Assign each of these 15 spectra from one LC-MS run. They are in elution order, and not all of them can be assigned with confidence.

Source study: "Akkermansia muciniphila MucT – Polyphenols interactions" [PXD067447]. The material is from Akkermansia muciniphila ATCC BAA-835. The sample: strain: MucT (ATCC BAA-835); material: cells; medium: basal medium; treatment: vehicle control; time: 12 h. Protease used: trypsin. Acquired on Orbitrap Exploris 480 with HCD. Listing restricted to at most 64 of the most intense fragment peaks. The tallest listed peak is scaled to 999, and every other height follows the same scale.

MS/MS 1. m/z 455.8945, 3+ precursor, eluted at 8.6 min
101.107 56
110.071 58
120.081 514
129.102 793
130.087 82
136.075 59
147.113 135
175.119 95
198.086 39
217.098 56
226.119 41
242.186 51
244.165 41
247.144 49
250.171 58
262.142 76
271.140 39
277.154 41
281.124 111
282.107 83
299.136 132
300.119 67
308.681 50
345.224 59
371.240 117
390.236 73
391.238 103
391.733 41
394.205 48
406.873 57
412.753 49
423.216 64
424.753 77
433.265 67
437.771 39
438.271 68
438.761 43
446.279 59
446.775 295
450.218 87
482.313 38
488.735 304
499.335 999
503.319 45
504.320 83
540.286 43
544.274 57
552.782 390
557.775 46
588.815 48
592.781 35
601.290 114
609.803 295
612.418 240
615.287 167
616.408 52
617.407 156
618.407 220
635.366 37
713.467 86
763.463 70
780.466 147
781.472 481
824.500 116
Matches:
- FNKMNDRDVAR: 99%
Calculated mass: 1364.6619 Da; From protein: Peptidoglycan-binding LysM (Amuc_0657, B2UPV9); Position in protein: 244-254; Species: Akkermansia muciniphila; Precursor neutral mass: 1364.662 Da
Peak labels: 120.081 (imm(F)) | 552.782 (y9++) | 488.735 (y8++) | 609.803 (y10++) | 601.290 (y10-NH3++) | 175.119 (y1) | 450.218 (p-NH3+++) | 423.216 (y7++) | 345.224 (y3) | 544.274 (y9-NH3++) | 406.873 (y10+++) | 101.107 (imm(K)) | 308.681 (y5++)

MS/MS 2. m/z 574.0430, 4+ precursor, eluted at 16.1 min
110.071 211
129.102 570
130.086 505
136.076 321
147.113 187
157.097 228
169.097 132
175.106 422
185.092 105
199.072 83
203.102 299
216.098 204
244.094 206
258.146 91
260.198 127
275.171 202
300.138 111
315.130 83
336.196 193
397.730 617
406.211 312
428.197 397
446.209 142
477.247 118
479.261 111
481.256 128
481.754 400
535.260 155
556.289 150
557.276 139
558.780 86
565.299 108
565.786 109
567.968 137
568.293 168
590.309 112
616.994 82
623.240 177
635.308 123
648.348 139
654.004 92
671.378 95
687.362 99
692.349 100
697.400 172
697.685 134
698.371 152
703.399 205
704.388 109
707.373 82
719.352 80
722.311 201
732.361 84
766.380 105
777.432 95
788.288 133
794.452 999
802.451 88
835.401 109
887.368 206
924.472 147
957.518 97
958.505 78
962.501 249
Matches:
- TTNEAEFKKDATYPSNHVLK: 90%
Calculated mass: 2292.1386 Da; From protein: P-type Ca(2+) transporter (Amuc_0218, B2UMB2); Position in protein: 174-193; Species: Akkermansia muciniphila; Precursor neutral mass: 2292.143 Da
Peak labels: 794.452 (y7) | 397.730 (y7++) | 129.102 (y1-H2O) | 130.086 (y1-NH3) | 175.106 (a2) | 136.076 (imm(Y)) | 203.102 (b2) | 110.071 (imm(H)) | 244.094 (NE internal) | 216.098 (TN internal) | 147.113 (y1) | 697.400 (y6) | 535.260 (PSNHV internal) | 556.289 (y10-H2O++) | 924.472 (y16++) | 648.348 (PSNHVL internal) | 697.685 (y18+++) | 260.198 (y2) | 479.261 (y8++) | 565.299 (y10++) | 185.092 (b2-H2O) | 957.518 (y8) | 777.432 (y7-NH3) | 315.130 (NEA internal)

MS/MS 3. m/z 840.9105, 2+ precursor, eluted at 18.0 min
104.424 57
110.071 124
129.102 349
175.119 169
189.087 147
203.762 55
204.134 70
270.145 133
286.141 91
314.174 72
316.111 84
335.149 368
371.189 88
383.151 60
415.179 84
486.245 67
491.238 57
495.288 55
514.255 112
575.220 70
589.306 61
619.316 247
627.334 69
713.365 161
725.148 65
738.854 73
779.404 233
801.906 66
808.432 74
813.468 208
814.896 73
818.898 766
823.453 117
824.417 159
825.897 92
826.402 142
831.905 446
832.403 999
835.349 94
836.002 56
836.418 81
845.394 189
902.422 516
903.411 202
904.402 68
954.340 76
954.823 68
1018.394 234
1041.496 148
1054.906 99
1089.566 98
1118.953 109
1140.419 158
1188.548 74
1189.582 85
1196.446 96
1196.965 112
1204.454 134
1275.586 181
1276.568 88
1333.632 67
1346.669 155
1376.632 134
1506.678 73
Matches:
- TSVTSFRGPGVQEGCR: 90%
Calculated mass: 1679.8050 Da; From protein: 3-deoxy-8-phosphooctulonate synthase (Amuc_0676, B2UPX8); Position in protein: 60-75; Species: Akkermansia muciniphila; Precursor neutral mass: 1679.806 Da
Peak labels: 832.403 (p-NH3++) | 902.422 (y9) | 831.905 (p-H2O++) | 335.149 (y3) | 779.404 (b7) | 845.394 (y8) | 1275.586 (y12-NH3) | 175.119 (y1) | 1346.669 (b13) | 1041.496 (y10-NH3) | 189.087 (b2) | 1376.632 (y13-NH3) | 270.145 (b3-H2O) | 1089.566 (b11) | 371.189 (b4-H2O) | 836.418 (b8) | 1188.548 (y11-NH3) | 808.432 (a8) | 575.220 (y5-NH3)

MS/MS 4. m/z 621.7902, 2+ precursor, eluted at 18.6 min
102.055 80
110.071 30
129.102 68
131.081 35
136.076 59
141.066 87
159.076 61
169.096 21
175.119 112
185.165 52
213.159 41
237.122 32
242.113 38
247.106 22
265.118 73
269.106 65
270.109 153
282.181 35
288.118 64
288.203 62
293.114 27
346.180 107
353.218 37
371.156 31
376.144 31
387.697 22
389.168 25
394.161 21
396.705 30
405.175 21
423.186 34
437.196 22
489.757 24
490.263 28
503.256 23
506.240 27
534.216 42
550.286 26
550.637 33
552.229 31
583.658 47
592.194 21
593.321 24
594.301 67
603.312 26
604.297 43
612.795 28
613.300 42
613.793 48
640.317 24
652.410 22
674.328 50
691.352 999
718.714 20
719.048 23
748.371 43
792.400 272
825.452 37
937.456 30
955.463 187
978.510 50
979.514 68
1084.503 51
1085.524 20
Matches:
- GTEYTPGSFQR: 99%
Calculated mass: 1241.5677 Da; From protein: Glycosyl transferase family 2 (Amuc_2081, B2UPB9); Position in protein: 134-144; Species: Akkermansia muciniphila; Precursor neutral mass: 1241.566 Da
Peak labels: 691.352 (y6) | 792.400 (y7) | 955.463 (y8) | 270.109 (b3-H2O) | 175.119 (y1) | 346.180 (y6++) | 141.066 (b2-H2O) | 102.055 (imm(E)) | 265.118 (YT internal) | 594.301 (y5) | 288.118 (b3) | 159.076 (b2) | 136.076 (imm(Y)) | 1084.503 (y9) | 674.328 (y6-NH3) | 534.216 (b5-H2O) | 242.113 (PGS internal) | 131.081 (a2) | 237.122 (YT-CO internal) | 552.229 (b5) | 937.456 (y8-H2O) | 396.705 (y7++) | 293.114 (EY internal) | 387.697 (y7-H2O++) | 247.106 (YT-H2O internal) | 394.161 (TEY internal)

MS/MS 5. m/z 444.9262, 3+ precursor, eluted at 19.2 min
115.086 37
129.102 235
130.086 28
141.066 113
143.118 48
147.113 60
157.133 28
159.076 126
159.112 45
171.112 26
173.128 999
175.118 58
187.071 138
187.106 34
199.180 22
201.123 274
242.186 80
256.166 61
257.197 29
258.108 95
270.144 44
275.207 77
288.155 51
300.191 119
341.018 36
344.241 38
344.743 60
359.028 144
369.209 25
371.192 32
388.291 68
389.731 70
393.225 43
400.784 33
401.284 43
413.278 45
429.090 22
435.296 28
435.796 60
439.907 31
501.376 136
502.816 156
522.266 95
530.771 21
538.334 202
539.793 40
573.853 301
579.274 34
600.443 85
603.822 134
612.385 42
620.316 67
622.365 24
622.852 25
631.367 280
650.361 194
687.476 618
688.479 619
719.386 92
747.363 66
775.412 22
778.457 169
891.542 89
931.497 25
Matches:
- ADAALLKKEFAR: 99%
Calculated mass: 1331.7561 Da; From protein: Hyalurononglucosaminidase (Amuc_0052, B2ULA9); Position in protein: 463-474; Species: Akkermansia muciniphila; Precursor neutral mass: 1331.757 Da
Peak labels: 573.853 (y10++) | 631.367 (y11++) | 538.334 (y9++) | 650.361 (y5) | 778.457 (y6) | 502.816 (y8++) | 187.071 (b2) | 159.076 (a2) | 258.108 (b3) | 522.266 (y4) | 891.542 (y7) | 389.731 (y6++) | 256.166 (AAL internal) | 175.118 (y1) | 393.225 (y3) | 371.192 (DAAL internal) | 622.852 (y11-NH3++) | 622.365 (y11-H2O++)

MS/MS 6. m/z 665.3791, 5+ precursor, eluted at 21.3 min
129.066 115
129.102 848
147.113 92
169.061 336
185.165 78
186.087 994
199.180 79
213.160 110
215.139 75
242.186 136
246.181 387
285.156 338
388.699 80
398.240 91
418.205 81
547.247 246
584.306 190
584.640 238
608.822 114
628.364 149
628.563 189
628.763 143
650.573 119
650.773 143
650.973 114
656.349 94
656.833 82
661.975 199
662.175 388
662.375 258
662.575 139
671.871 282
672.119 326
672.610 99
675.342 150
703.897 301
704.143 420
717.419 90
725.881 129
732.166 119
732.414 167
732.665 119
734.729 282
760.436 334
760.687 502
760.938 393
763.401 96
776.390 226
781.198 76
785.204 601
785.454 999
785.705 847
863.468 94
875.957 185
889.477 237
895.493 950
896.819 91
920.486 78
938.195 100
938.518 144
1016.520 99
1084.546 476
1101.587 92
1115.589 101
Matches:
- GQVIIKPGTVKPHKNFKAEVYVLTKEEGGR: 90%
Calculated mass: 3321.8561 Da; From protein: Elongation factor Tu (tuf, B2UQY9); Position in protein: 290-319; Species: Akkermansia muciniphila; Precursor neutral mass: 3321.859 Da
Peak labels: 186.087 (b2) | 895.493 (y24+++) | 662.175 (p-NH3^5 13C) | 285.156 (b3) | 169.061 (b2-NH3) | 734.729 (y19+++) | 662.375 (p-NH3^5 13C2) | 547.247 (y5) | 889.477 (y8) | 776.390 (y7) | 661.975 (p-NH3^5) | 628.563 (y28^5 13C) | 675.342 (y6) | 628.364 (y28^5) | 628.763 (y28^5 13C2) | 662.575 (p-NH3^5 13C3) | 725.881 (y13++) | 938.195 (y25+++) | 863.468 (y15++) | 1101.587 (y19++) | 398.240 (b4) | 418.205 (y4) | 388.699 (y7++) | 920.486 (y16++)

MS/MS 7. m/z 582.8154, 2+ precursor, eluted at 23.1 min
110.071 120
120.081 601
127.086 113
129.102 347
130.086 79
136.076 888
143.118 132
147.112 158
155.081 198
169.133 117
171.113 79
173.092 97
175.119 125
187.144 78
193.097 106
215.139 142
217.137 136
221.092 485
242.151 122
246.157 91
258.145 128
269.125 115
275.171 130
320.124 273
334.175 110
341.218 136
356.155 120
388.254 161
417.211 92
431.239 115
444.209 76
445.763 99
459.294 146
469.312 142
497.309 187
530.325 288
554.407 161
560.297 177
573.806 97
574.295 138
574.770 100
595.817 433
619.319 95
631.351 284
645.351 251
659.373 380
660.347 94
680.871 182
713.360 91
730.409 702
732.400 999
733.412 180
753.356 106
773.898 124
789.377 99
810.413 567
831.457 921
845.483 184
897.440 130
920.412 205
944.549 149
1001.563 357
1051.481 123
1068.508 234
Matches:
- YGLTAEAALQK: 99%
Calculated mass: 1163.6186 Da; From protein: 1-deoxy-D-xylulose-5-phosphate synthase (dxs, B2UMV1); Position in protein: 611-621; Species: Akkermansia muciniphila; Precursor neutral mass: 1163.616 Da
Peak labels: 831.457 (y8) | 136.076 (imm(Y)) | 730.409 (y7) | 221.092 (b2) | 659.373 (y6) | 1001.563 (y10) | 129.102 (y1-H2O) | 530.325 (y5) | 388.254 (y3) | 147.112 (y1) | 944.549 (y9) | 459.294 (y4) | 574.295 (p-NH3++) | 275.171 (y2) | 258.145 (y2-NH3) | 334.175 (b3) | 193.097 (a2) | 573.806 (p-H2O++) | 417.211 (b4-H2O) | 130.086 (y1-NH3)

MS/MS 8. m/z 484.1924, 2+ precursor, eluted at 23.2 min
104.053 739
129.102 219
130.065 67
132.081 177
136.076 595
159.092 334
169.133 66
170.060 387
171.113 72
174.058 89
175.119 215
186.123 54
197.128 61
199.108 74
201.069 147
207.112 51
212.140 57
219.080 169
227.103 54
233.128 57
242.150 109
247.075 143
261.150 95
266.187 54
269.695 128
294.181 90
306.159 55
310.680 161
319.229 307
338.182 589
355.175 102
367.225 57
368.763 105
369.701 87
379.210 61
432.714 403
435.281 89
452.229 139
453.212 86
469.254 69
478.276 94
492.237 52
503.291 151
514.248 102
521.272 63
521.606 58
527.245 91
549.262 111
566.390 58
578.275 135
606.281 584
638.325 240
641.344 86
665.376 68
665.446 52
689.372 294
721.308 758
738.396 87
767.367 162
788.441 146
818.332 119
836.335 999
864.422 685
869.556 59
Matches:
- MDDGGWMR: 99%
Calculated mass: 966.3688 Da; From protein: Non-specific serine/threonine protein kinase (Amuc_1769, B2UMN1); Position in protein: 618-625; Species: Akkermansia muciniphila; Precursor neutral mass: 966.370 Da
Peak labels: 836.335 (y7) | 721.308 (y6) | 104.053 (imm(M)) | 606.281 (y5) | 159.092 (imm(W)) | 175.119 (y1) | 219.080 (a2) | 247.075 (b2) | 818.332 (y7-H2O) | 549.262 (y4) | 306.159 (y2) | 492.237 (y3)
Another precursor seems to contribute: WGKPPVIGAYPEGKDYR [z=4] - 338.182 (y2) | 453.212 (y3) | 469.254 (b4) | 638.325 (y5) | 665.376 (b6) | 767.367 (y6) | 864.422 (y7)

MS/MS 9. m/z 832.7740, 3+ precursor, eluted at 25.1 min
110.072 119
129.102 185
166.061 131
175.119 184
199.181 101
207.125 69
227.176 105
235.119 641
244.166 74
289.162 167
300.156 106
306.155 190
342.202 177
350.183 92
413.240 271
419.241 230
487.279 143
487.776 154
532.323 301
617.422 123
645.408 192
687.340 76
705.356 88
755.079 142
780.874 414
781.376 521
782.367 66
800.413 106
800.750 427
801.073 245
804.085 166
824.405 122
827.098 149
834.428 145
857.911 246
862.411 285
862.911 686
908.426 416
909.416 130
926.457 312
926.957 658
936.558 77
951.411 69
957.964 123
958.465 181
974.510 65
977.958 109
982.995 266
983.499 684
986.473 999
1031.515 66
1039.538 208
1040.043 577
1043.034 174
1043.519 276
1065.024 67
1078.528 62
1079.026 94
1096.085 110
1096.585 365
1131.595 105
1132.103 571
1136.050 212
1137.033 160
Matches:
- PHALLLKYPGTNCDVETERALR: 90%
Calculated mass: 2495.2955 Da; From protein: Phosphoribosylformylglycinamidine synthase (Amuc_0535, B2UP03); Position in protein: 2-23; Species: Akkermansia muciniphila; Precursor neutral mass: 2495.300 Da
Peak labels: 926.957 (b17++) | 235.119 (b2) | 781.376 (y14++ 13C) | 780.874 (y14++) | 926.457 (y16++) | 532.323 (b5) | 862.411 (y15++) | 982.995 (y17++) | 419.241 (b4) | 1039.538 (y18++) | 645.408 (b6) | 306.155 (b3) | 175.119 (y1) | 827.098 (p-NH3+++) | 487.279 (y8++) | 110.072 (imm(H)) | 1096.085 (y19++) | 1131.595 (y20++) | 936.558 (b8) | 207.125 (a2)

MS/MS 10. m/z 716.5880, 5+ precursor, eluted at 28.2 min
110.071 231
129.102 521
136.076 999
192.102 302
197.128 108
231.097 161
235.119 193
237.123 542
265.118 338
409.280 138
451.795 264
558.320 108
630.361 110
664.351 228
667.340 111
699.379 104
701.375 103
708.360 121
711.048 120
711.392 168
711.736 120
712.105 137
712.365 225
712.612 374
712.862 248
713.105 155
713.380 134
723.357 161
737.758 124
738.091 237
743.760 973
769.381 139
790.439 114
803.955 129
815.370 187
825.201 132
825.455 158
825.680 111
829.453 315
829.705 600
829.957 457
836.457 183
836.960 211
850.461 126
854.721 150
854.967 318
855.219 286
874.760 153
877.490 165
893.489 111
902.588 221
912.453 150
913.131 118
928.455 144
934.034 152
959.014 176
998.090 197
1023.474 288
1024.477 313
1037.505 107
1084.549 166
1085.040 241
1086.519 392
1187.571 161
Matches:
- YTGTIASGHYAIDPHKIFPIHNGADPVKVFKGK: 90%
Calculated mass: 3577.8834 Da; From protein: starch synthase (Amuc_1869, B2UN72); Position in protein: 219-251; Species: Akkermansia muciniphila; Precursor neutral mass: 3577.904 Da
Peak labels: 136.076 (imm(Y)) | 743.760 (y20+++) | 237.123 (a2) | 129.102 (y1-H2O) | 265.118 (b2) | 451.795 (y8++) | 110.071 (imm(H)) | 902.588 (y8) | 998.090 (y18++) | 877.490 (y16++) | 934.034 (y17++) | 803.955 (y15++) | 630.361 (y12++)

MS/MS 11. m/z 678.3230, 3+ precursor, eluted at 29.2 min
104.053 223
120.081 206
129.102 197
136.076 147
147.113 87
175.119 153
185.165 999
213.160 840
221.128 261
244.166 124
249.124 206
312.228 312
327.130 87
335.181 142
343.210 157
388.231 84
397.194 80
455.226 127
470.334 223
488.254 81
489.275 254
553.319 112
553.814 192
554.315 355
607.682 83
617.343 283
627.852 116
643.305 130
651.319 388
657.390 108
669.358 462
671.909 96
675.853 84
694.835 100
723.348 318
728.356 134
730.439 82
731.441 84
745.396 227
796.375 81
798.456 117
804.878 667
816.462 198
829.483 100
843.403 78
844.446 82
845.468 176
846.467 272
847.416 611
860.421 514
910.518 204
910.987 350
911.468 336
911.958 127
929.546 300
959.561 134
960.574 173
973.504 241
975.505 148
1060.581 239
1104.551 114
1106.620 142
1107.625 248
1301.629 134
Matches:
- MNFHLSFTTGNNPEQAPK: 60%
- anything else: 40%
Precursor neutral mass: 2031.947 Da
Peak labels: 669.358 (y6) | 104.053 (imm(M)) | 120.081 (imm(F)) | 129.102 (y1-H2O) | 335.181 (y6++) | 643.305 (b5) | 244.166 (y2) | 147.113 (y1)
Another precursor seems to contribute: VIVIYGSPNDKPFMEPAR [z=3] - 175.119 (y1) | 213.160 (b2) | 312.228 (b3) | 343.210 (y3) | 829.483 (b8) | 847.416 (y7) | 975.505 (y8) | 1301.629 (y11)

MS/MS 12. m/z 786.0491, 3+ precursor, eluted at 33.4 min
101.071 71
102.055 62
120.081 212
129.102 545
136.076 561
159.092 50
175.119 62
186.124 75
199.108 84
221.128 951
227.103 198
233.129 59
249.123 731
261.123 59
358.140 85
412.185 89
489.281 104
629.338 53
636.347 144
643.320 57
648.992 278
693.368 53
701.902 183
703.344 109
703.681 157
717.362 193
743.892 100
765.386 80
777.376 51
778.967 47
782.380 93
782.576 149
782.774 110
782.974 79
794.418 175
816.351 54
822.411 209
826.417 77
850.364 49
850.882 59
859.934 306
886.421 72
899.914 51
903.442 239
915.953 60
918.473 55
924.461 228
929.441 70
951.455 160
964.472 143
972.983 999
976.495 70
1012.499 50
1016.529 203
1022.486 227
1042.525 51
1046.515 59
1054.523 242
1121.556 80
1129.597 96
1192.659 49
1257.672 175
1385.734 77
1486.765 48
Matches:
- TFYPEMTTQGAILWGRNNEK: 99%
Calculated mass: 2355.1318 Da; From protein: PEGA domain-containing protein (Amuc_1752, B2UML4); Position in protein: 77-96; Species: Akkermansia muciniphila; Precursor neutral mass: 2355.125 Da
Peak labels: 972.983 (y17++) | 221.128 (a2) | 249.123 (b2) | 136.076 (imm(Y)) | 129.102 (y1-H2O) | 859.934 (y15++) | 648.992 (y17+++) | 1054.523 (y18++) | 903.442 (y7) | 924.461 (y16++) | 120.081 (imm(F)) | 1016.529 (y8) | 227.103 (PE internal) | 717.362 (y6) | 794.418 (y14++) | 1257.672 (y11) | 703.681 (y18+++ 13C) | 964.472 (y17-NH3++) | 703.344 (y18+++) | 743.892 (y13++) | 1129.597 (y9) | 412.185 (b3) | 358.140 (PEM internal) | 199.108 (PE-CO internal) | 1385.734 (y12) | 886.421 (y7-NH3) | 101.071 (imm(Q)) | 102.055 (imm(E)) | 915.953 (y16-NH3++) | 233.129 (YP-CO internal) | 261.123 (YP internal) | 643.320 (y5-NH3) | 693.368 (y12++) | 629.338 (y11++) | 159.092 (imm(W)) | 1486.765 (y13)

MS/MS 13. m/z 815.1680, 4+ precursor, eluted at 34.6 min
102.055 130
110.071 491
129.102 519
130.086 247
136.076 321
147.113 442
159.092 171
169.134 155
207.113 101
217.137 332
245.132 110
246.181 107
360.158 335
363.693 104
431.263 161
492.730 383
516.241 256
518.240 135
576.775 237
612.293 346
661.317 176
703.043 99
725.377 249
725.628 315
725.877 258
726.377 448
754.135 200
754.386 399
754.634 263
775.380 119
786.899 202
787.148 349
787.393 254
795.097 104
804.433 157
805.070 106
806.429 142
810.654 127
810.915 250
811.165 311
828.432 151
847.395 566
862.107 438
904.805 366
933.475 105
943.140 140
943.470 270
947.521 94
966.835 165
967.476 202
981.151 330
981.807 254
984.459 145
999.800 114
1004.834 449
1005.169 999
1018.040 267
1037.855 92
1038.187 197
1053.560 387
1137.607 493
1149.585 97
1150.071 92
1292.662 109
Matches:
- IMDWKTGKTIYERLGLEAPAHWDDNAVK: 99%
Calculated mass: 3256.6339 Da; From protein: Vitamin B12-dependent ribonucleotide reductase (Amuc_1970, B2UNR7); Position in protein: 56-83; Species: Akkermansia muciniphila; Precursor neutral mass: 3256.643 Da
Peak labels: 1005.169 (y26+++) | 847.395 (y7) | 129.102 (y1-H2O) | 1137.607 (b20++) | 110.071 (imm(H)) | 1004.834 (b26+++) | 147.113 (y1) | 862.107 (y23+++) | 754.386 (y26++++ 13C) | 1053.560 (b18++) | 492.730 (y8++) | 904.805 (b23+++) | 787.148 (y27++++ 13C) | 612.293 (y11++) | 360.158 (b3) | 217.137 (a2) | 981.151 (b25+++) | 136.076 (imm(Y)) | 725.628 (y25++++ 13C) | 811.165 (p-NH3++++ 13C) | 943.470 (b8-NH3) | 1018.040 (b17++) | 754.634 (y26++++ 13C2) | 725.877 (y25++++ 13C2) | 787.393 (y27++++ 13C2) | 810.915 (p-NH3++++) | 725.377 (y25++++) | 130.086 (y1-NH3) | 576.775 (y10++) | 786.899 (y27++++) | 754.135 (y26++++) | 1038.187 (b27+++ 13C) | 661.317 (y6) | 159.092 (imm(W)) | 966.835 (y25+++) | 431.263 (y4) | 804.433 (b21+++) | 828.432 (y22+++) | 984.459 (y8) | 943.140 (b24+++) | 102.055 (imm(E)) | 810.654 (p-H2O++++) | 775.380 (b6) | 245.132 (b2) | 1292.662 (y23++) | 246.181 (y2) | 1149.585 (y20++) | 1037.855 (b27+++)

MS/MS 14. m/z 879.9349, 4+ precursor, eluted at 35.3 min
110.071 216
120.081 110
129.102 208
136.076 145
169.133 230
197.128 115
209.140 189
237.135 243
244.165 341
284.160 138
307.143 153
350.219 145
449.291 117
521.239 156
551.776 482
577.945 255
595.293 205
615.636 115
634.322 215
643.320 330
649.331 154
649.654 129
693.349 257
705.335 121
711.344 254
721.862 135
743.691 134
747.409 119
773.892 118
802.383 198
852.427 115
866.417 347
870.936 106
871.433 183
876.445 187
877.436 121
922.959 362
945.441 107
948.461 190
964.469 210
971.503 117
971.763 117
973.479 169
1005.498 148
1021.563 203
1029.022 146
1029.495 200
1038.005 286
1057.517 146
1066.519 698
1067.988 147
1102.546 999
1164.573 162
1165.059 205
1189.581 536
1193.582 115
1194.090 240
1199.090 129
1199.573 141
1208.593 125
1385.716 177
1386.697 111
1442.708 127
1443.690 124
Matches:
- HVIVHEDDHVHLGDQLTEGPVSPEEILDVCGK: 99%
Calculated mass: 3515.6991 Da; From protein: DNA-directed RNA polymerase subunit beta' (rpoC, B2UQY1); Position in protein: 1186-1217; Species: Akkermansia muciniphila; Precursor neutral mass: 3515.710 Da
Peak labels: 1102.546 (y10) | 1066.519 (b19++) | 1189.581 (y11) | 551.776 (y10++) | 922.959 (b16++) | 866.417 (b15++) | 1038.005 (b18++) | 693.349 (y13++) | 577.945 (b15+++) | 711.344 (b19+++) | 237.135 (b2) | 169.133 (PV-CO internal) | 110.071 (imm(H)) | 634.322 (y6) | 964.469 (b17-H2O++) | 129.102 (y1-H2O) | 595.293 (y11++) | 1029.495 (b18-NH3++) | 802.383 (b14++) | 948.461 (y18-H2O++) | 209.140 (a2) | 876.445 (y8) | 1385.716 (y13) | 973.479 (b17++) | 1164.573 (b21++) | 521.239 (y5) | 649.331 (b17+++) | 307.143 (y3) | 1005.498 (y9) | 1057.517 (b19-H2O++) | 350.219 (b3) | 1199.573 (b22-NH3++) | 284.160 (PVS internal) | 721.862 (y14++) | 743.691 (b20+++) | 1199.090 (b22-H2O++) | 1442.708 (y14) | 747.409 (y7) | 449.291 (b4) | 615.636 (b16+++) | 197.128 (PV internal) | 945.441 (b8)

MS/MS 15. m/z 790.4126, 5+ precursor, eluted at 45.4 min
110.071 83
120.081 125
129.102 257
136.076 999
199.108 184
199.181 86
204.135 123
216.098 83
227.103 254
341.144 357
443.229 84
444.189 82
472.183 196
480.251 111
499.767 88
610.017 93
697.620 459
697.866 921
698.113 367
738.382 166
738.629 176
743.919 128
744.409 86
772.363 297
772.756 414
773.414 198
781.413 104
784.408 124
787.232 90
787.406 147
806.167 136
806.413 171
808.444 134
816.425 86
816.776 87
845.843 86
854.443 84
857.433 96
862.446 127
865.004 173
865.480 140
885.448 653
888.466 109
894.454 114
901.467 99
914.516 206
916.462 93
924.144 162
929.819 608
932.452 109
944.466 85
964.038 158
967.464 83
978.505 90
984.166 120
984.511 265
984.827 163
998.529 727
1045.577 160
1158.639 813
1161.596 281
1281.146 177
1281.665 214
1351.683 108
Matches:
- GLTHAYELLYPENMPEYVVIELKNGERPLVFEGK: 90%
Calculated mass: 3947.0179 Da; From protein: 2-alkenal reductase (Amuc_0669, B2UPX1); Position in protein: 453-486; Species: Akkermansia muciniphila; Precursor neutral mass: 3947.027 Da
Peak labels: 136.076 (imm(Y)) | 1158.639 (y20++) | 998.529 (b9) | 885.448 (b8) | 929.819 (y24+++) | 772.756 (y20+++) | 341.144 (PEN internal) | 772.363 (b7) | 1161.596 (b10) | 129.102 (y1-H2O) | 227.103 (PE internal) | 914.516 (y16++) | 472.183 (PENM internal) | 199.108 (PE-CO internal) | 1045.577 (y18++) | 964.038 (y17++) | 808.444 (y14++) | 743.919 (y13++) | 120.081 (imm(F)) | 204.135 (y2) | 984.166 (y25+++) | 480.251 (b5) | 610.017 (y16+++) | 499.767 (b9++) | 816.425 (y21+++) | 443.229 (b8++) | 854.443 (y22+++) | 110.071 (imm(H))